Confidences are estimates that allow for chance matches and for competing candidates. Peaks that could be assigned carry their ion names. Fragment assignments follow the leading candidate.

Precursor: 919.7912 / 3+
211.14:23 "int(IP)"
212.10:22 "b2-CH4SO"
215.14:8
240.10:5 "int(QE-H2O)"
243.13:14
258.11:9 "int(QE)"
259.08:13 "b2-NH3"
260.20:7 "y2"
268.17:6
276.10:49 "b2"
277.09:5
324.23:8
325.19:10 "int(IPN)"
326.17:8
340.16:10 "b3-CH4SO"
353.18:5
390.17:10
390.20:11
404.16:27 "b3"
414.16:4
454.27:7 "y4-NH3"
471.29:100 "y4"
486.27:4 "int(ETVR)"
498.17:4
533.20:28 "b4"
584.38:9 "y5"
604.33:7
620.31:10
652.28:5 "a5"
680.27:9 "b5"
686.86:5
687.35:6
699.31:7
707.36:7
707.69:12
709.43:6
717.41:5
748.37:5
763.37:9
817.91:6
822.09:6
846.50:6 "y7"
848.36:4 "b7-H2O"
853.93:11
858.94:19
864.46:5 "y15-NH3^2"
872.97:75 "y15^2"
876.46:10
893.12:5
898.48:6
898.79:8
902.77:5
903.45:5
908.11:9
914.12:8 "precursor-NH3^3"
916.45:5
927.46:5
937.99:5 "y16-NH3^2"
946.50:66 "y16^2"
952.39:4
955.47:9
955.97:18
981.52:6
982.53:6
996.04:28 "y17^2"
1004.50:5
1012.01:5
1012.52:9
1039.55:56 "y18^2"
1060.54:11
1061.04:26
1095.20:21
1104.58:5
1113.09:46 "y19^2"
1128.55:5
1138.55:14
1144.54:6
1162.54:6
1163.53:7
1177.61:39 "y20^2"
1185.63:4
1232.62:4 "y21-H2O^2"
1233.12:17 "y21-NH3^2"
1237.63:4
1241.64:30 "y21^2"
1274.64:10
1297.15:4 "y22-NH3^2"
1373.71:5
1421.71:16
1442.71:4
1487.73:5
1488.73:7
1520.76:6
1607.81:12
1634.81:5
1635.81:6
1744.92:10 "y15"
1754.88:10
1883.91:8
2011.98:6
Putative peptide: M[+15.9949]QQEFSVFPNSETVRDYVIPNLK
Certainty: 99%
Other possibilities: n/a
Modifications: oxidation on M1
Elemental formula: C123H189N31O39S
Monoisotopic mass: 2756.3480 Da
Precursor error: +1.4 ppm
Explained intensity: 58%
Bonds covered: 11 of 22
Protein: Leucine-rich PPR motif-containing protein, mitochondrial (bsf, Q9VJ86)
Measured neutral mass: 2756.352 Da

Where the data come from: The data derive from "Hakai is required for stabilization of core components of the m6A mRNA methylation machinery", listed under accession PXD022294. Species sampled: Drosophila melanogaster. Sample details: strain: S2R+; material: cells; genotype: control knockdown (lacZ dsRNA). Protein digestion was performed with trypsin. The peptide ions were fragmented by HCD; the mass spectrometer was Q Exactive Plus.